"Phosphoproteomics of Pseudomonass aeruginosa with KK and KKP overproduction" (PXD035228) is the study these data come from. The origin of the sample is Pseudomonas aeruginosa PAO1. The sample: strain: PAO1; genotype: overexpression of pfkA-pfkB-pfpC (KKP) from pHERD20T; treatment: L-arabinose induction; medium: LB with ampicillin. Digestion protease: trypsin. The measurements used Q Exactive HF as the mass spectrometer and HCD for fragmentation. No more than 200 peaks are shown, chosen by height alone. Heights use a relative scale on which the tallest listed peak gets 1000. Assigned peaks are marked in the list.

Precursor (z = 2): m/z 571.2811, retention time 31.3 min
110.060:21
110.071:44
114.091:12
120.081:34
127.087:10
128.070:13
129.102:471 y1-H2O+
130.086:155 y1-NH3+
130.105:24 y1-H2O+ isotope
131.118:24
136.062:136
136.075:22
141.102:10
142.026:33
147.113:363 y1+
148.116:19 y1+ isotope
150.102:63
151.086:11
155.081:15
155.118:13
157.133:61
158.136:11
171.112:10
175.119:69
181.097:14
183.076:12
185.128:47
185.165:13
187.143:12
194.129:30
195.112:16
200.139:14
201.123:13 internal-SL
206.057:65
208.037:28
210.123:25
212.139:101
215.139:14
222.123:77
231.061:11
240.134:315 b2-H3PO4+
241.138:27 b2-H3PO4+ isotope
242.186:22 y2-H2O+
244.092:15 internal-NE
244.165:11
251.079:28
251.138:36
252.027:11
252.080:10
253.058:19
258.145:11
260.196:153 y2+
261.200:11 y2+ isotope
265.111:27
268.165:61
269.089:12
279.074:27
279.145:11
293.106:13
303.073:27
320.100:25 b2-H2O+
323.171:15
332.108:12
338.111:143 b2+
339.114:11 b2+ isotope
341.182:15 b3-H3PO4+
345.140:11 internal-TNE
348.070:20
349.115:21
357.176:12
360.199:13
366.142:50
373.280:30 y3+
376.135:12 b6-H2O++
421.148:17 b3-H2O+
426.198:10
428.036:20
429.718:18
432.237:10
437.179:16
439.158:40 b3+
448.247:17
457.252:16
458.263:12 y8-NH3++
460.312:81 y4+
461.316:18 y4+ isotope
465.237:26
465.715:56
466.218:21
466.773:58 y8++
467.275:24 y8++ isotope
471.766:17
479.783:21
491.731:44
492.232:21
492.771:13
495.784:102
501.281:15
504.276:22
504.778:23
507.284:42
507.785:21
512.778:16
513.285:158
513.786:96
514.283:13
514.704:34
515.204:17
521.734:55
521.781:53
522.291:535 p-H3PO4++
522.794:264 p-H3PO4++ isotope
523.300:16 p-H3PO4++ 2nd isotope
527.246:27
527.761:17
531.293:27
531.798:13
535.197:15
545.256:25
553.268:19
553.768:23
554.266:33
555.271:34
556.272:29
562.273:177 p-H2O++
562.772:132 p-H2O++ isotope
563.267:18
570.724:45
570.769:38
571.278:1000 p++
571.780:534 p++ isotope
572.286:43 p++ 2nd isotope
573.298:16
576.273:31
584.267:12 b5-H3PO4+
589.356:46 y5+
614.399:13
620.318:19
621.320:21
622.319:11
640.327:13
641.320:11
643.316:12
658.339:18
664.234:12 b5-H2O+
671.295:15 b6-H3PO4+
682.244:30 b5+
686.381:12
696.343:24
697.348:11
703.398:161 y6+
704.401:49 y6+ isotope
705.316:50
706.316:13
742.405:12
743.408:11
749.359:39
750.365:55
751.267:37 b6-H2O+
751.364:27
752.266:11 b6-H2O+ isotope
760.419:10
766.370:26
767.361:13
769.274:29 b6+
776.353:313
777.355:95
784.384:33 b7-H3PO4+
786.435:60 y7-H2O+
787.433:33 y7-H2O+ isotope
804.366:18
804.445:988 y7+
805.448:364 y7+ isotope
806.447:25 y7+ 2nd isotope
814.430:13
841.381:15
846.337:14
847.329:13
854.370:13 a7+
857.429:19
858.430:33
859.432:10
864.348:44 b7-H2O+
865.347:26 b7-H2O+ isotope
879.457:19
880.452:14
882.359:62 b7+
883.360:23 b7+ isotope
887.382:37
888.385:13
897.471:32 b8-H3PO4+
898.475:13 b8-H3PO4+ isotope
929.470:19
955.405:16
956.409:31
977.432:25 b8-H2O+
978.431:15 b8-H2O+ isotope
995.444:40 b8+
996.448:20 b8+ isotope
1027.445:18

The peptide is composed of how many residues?
The peptide has 9 residues.

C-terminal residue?
K, that is, lysine.

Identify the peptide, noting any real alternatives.
(+42.01)-S(+79.97)KTNESLLK
Estimated confidence: firm

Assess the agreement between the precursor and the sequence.
Expected m/z 571.2787; deviation +4.3 ppm.

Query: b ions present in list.
b2, b3, b5, b6, b7 and b8.